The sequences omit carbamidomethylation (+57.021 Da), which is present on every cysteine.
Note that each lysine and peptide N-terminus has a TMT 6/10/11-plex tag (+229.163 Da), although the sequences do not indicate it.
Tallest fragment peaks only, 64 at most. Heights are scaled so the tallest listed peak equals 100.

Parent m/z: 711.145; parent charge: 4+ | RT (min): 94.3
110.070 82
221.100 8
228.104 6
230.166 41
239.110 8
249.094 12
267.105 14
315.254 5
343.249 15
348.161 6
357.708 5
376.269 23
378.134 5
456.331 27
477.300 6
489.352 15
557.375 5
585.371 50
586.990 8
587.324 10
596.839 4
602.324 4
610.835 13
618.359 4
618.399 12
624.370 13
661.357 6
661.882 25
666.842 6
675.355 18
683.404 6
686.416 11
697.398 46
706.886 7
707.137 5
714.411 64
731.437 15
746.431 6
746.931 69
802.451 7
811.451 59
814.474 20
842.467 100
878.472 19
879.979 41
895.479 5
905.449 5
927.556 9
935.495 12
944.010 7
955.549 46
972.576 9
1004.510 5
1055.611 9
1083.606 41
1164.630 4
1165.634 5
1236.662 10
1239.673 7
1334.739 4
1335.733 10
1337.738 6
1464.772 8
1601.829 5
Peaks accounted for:
m/z 376.269: y(1) +K
m/z 489.352: y(2) +L
m/z 878.472: y(5) +MEE
m/z 618.359: y(6)(2+) +K
m/z 661.882: y(7)(2+) +S
m/z 697.398: y(8)(2+) +A
m/z 746.931: y(9)(2+) +V
m/z 811.451: y(10)(2+) +E
m/z 879.979: y(11)(2+) +H
m/z 586.990: y(11)(3+)
m/z 944.010: y(12)(2+) +Q
m/z 343.249: b(1) +L
m/z 456.331: b(2) +L
m/z 585.371: b(3) +E
m/z 714.411: b(4) +E
m/z 842.467: b(5) +Q
m/z 955.549: b(6) +L
m/z 1083.606: b(7) +Q
m/z 610.835: b(8)(2+) +H
m/z 675.355: b(9)(2+) +E
m/z 802.451: y(10)-H2O(2+)
m/z 935.495: y(12)-NH3(2+)
m/z 602.324: b(8)-NH3(2+)
m/z 666.842: b(9)-NH3(2+)
m/z 315.254: a(1)
m/z 557.375: a(3)
m/z 686.416: a(4)
m/z 814.474: a(5)
m/z 927.556: a(6)
m/z 1055.611: a(7)
m/z 706.886: precursor-NH3(4+)
m/z 239.110: internal-HE-CO
m/z 249.094: internal-HE-H2O
m/z 267.105: internal-HE
m/z 110.070: imm H
m/z 230.166: intact tag
m/z 587.324: y(11)(3+) isotope
m/z 707.137: precursor-NH3(4+) isotope
Ranking:
- LLEEQLQHEVASKMEELK, probability 0.99
Modifications: only the fixed ones
Intensity explained: 84%
Backbone bonds with an ion: 15 of 17
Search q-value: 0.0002
Stretches of unproven order: M14-E16

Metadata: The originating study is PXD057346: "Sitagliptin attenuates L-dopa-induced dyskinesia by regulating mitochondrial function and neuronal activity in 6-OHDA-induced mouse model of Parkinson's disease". This sample is of Mus musculus origin. The peptides come from proteins digested with trypsin. The instrument in this experiment was Orbitrap Exploris 240; ions were fragmented by HCD.